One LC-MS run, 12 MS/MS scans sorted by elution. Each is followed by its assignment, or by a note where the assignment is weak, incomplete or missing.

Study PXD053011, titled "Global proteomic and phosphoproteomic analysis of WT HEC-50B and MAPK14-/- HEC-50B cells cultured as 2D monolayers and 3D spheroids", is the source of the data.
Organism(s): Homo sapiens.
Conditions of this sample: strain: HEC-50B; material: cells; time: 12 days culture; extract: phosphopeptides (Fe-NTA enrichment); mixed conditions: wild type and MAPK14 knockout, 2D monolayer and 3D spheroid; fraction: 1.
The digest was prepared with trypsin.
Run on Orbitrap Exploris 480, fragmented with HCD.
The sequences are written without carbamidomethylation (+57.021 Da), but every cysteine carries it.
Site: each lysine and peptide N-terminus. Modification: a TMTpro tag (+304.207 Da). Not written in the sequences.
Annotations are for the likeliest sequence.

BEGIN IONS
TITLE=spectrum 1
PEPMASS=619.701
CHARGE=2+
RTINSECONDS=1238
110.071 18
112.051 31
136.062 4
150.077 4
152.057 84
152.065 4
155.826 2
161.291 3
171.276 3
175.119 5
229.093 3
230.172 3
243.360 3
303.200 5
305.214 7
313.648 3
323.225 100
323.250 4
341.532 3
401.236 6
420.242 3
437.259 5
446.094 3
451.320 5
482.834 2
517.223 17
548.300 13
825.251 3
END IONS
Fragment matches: no assignments
Match: no peptide assigned

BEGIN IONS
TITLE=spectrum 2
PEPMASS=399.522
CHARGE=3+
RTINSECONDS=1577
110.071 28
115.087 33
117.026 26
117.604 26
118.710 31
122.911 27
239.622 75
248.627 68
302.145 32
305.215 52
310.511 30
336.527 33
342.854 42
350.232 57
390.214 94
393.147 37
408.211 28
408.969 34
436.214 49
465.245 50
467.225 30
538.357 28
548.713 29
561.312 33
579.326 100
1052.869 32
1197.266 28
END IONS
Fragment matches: no assignments
Match: unassigned

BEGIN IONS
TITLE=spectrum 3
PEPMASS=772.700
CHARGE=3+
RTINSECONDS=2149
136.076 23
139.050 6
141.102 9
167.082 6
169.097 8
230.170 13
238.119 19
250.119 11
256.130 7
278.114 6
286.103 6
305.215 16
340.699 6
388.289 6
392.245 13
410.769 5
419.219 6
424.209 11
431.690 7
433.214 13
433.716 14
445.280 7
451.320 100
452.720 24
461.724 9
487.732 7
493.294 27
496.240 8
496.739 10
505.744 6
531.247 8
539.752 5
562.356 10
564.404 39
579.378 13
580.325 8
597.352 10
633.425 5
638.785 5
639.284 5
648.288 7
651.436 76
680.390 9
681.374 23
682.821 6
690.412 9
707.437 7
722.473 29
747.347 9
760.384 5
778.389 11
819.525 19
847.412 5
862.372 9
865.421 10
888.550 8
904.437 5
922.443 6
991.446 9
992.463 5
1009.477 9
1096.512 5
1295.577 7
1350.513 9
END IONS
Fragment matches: 451.320: y1; 760.384: b4; 847.412: b5; 904.437: b6; 778.389: y11-98(2+); 136.076: immonium Y; 305.215: whole tag
Match: EDNPSGHT(ph)YTLVS(ph)K
Estimated confidence: very weak
Runners-up: EDNPSGHTY(ph)TLVS(ph)K [very weak]; EDNPSGHTYT(ph)LVS(ph)K [very weak]; EDNPSGHT(ph)YT(ph)LVSK [very weak]
Same sequence; the site is what is uncertain.

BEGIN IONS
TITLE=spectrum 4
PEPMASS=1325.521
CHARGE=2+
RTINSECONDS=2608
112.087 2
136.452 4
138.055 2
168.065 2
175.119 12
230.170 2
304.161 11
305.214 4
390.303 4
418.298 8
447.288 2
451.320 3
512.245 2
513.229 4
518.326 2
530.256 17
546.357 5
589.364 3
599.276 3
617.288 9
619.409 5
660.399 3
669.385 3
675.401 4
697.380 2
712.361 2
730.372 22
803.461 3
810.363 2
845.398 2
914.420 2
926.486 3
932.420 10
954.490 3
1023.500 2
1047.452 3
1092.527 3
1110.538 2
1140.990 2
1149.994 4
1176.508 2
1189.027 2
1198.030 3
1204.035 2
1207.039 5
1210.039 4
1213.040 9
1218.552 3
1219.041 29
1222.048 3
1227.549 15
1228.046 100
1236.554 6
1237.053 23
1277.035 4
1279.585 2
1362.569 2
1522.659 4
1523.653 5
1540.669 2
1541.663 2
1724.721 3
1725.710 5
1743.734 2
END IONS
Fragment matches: no assignments
Match: unknown

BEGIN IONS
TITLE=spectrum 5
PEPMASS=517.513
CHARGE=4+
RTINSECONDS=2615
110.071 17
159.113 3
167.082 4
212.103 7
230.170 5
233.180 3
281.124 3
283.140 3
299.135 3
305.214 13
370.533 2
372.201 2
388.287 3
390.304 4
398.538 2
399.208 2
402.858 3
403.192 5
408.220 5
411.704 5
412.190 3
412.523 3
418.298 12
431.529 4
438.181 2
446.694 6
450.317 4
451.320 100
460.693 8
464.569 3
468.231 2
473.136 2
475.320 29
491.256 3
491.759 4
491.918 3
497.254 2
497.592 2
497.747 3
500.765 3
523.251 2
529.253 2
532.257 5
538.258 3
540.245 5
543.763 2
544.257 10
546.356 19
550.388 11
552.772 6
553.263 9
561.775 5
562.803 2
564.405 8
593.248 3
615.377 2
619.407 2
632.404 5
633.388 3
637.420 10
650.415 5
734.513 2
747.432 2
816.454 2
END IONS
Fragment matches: no assignments
Match: no confident match

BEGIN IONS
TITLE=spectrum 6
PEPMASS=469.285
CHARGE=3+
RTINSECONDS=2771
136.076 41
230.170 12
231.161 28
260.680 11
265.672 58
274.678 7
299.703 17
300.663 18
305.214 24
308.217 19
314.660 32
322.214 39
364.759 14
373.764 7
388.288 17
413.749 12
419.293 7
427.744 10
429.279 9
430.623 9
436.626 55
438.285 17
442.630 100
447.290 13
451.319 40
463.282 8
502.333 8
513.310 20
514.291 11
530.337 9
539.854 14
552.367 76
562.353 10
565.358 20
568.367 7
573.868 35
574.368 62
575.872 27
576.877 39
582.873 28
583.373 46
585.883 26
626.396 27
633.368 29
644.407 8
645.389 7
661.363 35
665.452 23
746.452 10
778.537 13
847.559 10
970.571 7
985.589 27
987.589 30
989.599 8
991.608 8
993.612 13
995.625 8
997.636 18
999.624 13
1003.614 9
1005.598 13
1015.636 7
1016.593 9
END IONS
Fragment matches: 451.319: y1; 552.367: y2; 665.452: y3; 778.537: y4; 447.290: b2; 429.279: b2-18; 419.293: a2; 436.626: precursor-98(3+); 463.282: precursor-18(3+); 305.214: whole tag
Match: AAT(ph)ILTK
Estimated confidence: weak

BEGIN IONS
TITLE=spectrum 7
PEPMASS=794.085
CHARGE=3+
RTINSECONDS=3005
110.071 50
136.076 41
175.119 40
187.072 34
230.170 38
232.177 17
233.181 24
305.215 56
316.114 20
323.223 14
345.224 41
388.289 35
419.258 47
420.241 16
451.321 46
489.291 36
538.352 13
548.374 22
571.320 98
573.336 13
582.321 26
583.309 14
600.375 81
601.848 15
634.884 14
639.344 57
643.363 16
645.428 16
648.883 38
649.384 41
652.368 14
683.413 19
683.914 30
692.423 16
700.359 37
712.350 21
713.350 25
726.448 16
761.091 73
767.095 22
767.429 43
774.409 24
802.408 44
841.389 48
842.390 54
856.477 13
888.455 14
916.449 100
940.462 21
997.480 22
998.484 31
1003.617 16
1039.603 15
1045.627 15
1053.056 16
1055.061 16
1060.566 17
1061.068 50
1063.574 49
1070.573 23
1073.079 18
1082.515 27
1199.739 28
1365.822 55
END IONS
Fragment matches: no assignments
Match: none found

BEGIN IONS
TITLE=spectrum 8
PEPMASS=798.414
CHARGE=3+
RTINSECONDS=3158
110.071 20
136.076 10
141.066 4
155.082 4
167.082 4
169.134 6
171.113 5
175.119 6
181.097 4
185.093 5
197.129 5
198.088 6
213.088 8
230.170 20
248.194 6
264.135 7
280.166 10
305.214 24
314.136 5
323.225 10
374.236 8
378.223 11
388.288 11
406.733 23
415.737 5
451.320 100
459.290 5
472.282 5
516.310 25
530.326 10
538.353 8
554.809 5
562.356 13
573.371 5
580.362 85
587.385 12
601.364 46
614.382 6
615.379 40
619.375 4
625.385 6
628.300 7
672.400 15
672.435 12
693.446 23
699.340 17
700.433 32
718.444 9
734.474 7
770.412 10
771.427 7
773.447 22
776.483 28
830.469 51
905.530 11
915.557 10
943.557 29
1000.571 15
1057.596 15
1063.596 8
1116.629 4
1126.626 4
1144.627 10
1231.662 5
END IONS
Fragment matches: 451.320: y1; 580.362: y2; 693.446: y3; 459.290: b2; 516.310: b3; 615.379: b4; 672.400: b5; 773.447: b6; 830.469: b7; 943.557: b8; 1000.571: b9; 1057.596: b10; 1144.627: b11; 1231.662: b12; 562.356: y2-18; 776.483: y4-18; 905.530: y5-18; 1063.596: y7-98; 1126.626: b11-18; 587.385: a4; 915.557: a8; 1116.629: a11; 171.113: GL internal; 305.214: whole tag
Match: PGGVGTGLGGSSGT(ph)ETLEK as its M+1 isotope
Estimated confidence: strong

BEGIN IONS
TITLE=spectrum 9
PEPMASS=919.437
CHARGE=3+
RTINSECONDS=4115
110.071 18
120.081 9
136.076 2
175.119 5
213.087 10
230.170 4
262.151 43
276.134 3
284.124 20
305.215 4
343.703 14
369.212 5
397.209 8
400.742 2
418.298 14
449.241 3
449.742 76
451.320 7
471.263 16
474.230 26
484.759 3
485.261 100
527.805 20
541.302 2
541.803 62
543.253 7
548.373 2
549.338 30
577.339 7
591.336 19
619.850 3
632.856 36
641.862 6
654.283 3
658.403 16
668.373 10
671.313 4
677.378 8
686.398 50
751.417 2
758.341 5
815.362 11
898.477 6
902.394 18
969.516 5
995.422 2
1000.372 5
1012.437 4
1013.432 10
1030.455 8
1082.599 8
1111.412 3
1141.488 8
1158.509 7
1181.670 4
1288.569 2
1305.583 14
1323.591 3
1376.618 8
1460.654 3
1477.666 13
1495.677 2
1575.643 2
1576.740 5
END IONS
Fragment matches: 175.119: y1; 1030.455: y9; 1288.569: y11; 902.394: y16(2+); 418.298: b1; 527.805: b6(2+); 577.339: b7(2+); 641.862: b8(2+); 1013.432: y9-17; 1141.488: y10-18; 632.856: b8-18(2+); 305.215: whole tag
Match: LVS(ph)RITVEEGEESSRS(ph)STAVR
Estimated confidence: very weak
Runners-up: LVS(ph)RITVEEGEESSRSS(ph)TAVR [very weak]; LVS(ph)RITVEEGEESS(ph)RSSTAVR [very weak]; LVS(ph)RITVEEGEESSRSST(ph)AVR [very weak]
Same sequence; the site is what is uncertain.

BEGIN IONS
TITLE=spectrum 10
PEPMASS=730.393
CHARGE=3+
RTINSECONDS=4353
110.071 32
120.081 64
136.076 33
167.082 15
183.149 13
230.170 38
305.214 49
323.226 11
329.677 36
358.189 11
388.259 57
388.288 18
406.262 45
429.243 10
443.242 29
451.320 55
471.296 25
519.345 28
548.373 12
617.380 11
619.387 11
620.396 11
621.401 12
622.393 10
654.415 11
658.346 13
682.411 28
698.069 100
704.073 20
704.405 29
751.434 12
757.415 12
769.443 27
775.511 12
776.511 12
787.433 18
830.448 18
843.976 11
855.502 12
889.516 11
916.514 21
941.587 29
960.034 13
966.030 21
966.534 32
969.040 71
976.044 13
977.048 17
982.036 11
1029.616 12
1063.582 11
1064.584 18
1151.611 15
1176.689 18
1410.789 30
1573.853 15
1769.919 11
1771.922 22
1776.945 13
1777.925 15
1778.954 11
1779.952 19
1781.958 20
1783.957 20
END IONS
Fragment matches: 451.320: y1; 775.511: y4; 388.259: y4(2+); 406.262: b1; 519.345: b2; 682.411: b3; 769.443: b4; 916.514: b5; 1063.582: b6; 941.587: y6-98; 471.296: y6-98(2+); 751.434: b4-18; 654.415: a3; 120.081: immonium F; 136.076: immonium Y; 305.214: whole tag
Match: TLYSFFSPS(ph)PARK
Estimated confidence: strong

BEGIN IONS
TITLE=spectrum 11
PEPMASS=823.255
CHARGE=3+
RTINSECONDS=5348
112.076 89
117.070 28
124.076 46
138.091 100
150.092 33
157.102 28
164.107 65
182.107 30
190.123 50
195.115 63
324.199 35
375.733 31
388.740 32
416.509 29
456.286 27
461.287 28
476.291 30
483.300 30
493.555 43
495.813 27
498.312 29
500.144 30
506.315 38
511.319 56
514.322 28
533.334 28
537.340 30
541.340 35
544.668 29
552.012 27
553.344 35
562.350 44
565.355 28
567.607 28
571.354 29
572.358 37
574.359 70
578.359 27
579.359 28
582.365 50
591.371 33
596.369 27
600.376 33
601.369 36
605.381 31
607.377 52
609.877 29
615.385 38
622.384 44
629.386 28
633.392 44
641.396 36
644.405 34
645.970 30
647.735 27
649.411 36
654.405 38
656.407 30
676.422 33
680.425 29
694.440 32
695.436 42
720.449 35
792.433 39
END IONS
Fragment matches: no assignments
Match: unknown

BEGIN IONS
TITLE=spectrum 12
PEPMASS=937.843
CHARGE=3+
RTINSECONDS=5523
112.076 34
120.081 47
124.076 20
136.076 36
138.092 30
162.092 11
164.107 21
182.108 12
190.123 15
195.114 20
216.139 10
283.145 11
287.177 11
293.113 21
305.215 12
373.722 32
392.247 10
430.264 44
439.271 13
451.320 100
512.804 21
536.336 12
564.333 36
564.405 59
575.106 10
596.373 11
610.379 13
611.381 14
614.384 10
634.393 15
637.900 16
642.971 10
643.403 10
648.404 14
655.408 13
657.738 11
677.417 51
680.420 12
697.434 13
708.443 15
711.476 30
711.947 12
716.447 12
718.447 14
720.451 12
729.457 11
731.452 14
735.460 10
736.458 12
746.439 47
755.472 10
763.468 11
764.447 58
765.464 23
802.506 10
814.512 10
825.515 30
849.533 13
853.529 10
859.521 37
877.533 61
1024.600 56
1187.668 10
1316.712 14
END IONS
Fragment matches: no assignments
Match: not identified